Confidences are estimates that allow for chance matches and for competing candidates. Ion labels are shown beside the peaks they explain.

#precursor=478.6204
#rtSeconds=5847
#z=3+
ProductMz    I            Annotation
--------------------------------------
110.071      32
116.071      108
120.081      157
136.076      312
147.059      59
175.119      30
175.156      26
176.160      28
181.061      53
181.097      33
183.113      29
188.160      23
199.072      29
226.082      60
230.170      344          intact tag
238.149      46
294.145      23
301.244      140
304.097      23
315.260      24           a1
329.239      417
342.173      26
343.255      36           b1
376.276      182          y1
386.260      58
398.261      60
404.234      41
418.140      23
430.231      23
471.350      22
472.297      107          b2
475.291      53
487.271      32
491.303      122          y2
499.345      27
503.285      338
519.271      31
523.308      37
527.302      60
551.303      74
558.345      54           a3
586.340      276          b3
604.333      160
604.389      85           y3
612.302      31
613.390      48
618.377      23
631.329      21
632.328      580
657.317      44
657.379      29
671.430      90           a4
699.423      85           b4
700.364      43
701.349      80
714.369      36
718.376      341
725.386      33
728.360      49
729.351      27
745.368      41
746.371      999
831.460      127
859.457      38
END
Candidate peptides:
* [+229.1629]-LENLMLDK[+229.1629] [0.90]
Modifications: a TMT 6/10/11-plex tag on the N-terminus and a TMT 6/10/11-plex tag on K8
Share of listed intensity explained: 21%
Backbone bonds with an ion: 7 of 7
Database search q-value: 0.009
Measured neutral mass: 1432.839 Da
Order taken from the database: none

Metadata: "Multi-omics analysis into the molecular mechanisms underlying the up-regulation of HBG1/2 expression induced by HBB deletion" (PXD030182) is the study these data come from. The sample material stems from Homo sapiens. The study asks how homozygous knockout of HBB in the human erythroid progenitor cell line HUDEP2 leads to up-regulation of HBG1/2 (fetal globin). Wild-type and HBB-knockout cells (three biological replicates each) were compared by ATAC-seq, RNA-seq, TMT-labelled proteomics and TiO2-enriched phosphoproteomics. Recorded for this sample: strain: HUDEP2; material: cells; mixed conditions: wild type and HBB knockout. Digest: trypsin. Measured on LTQ Orbitrap (HCD).